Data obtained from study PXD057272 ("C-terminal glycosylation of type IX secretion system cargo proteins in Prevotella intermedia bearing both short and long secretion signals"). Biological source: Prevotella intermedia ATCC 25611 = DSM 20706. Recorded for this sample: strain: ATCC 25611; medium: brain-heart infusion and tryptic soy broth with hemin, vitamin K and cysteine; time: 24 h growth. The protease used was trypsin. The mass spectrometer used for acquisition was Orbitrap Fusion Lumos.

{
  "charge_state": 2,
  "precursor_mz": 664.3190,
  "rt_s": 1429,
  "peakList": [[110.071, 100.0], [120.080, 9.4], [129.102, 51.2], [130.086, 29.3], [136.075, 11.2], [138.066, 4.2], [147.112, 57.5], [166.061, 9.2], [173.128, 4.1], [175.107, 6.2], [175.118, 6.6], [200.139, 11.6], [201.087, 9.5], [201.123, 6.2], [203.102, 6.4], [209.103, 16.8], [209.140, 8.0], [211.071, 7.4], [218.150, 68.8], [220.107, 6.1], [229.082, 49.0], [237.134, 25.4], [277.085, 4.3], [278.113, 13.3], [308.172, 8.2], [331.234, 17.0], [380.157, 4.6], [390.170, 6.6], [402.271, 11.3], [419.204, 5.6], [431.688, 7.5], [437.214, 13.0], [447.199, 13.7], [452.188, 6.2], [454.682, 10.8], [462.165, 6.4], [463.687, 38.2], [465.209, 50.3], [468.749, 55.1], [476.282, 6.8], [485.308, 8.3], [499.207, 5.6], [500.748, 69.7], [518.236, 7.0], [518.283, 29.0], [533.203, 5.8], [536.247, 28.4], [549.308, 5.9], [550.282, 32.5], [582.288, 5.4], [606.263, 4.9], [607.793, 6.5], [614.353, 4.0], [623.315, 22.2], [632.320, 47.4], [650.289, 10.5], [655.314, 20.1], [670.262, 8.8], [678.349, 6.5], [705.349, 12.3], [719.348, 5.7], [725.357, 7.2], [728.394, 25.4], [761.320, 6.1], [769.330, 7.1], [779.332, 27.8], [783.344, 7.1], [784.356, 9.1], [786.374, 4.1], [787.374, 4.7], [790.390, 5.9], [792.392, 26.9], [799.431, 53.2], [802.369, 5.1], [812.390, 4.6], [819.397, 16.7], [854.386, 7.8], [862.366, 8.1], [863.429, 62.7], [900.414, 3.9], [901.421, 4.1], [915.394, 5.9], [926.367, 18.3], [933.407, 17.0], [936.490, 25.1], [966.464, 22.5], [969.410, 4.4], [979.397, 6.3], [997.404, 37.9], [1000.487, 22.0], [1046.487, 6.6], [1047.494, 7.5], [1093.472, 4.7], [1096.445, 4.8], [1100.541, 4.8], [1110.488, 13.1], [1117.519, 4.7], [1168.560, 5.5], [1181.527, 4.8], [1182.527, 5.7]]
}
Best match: (ac)-ADVHANEM(ox)ALAK
Conf.: 0.75
Observed mass: 1326.623 Da
Peak identities: {"y1": 147.112, "y2": 218.150, "y3": 331.234, "y4": 402.271, "y5": 549.308, "y6": 678.349, "y7": 792.392, "y8": 863.429, "y9": 1000.487, "y9^2": 500.748, "y10^2": 550.282, "y11^2": 607.793, "b2": 229.082, "b4": 465.209, "b5": 536.247, "b6": 650.289, "b7": 779.332, "b7^2": 390.170, "b8": 926.367, "b8^2": 463.687, "b9": 997.404, "b9^2": 499.207, "b10": 1110.488, "b11": 1181.527, "y1-H2O": 129.102, "y1-NH3": 130.086, "y2-H2O": 200.139, "y2-NH3": 201.123, "y5-CH4SO": 485.308, "y6-CH4SO": 614.353, "y7-CH4SO": 728.394, "y8-CH4SO": 799.431, "y9-CH4SO": 936.490, "y9-CH4SO^2": 468.749, "y10-CH4SO^2": 518.283, "b2-H2O": 211.071, "b4-H2O": 447.199, "b5-H2O": 518.236, "b7-H2O": 761.320, "b8-CH4SO": 862.366, "b8-H2O^2": 454.682, "b9-CH4SO": 933.407, "b9-H2O": 979.397, "b10-CH4SO": 1046.487, "b10-NH3": 1093.472, "a2": 201.087, "a4": 437.214, "a9": 969.410, "parent-CH4SO^2": 632.320, "parent-H2O^2": 655.314, "int(HA)": 209.103, "int(VH-CO)": 209.140, "int(VH)": 237.134, "int(EM(ox))": 277.085, "int(VHA)": 308.172, "int(HANE)": 452.188, "int(ANEM(ox))": 462.165, "immonium H": 110.071, "b10-CH4SO iso1": 1047.494, "b11 iso1": 1182.527}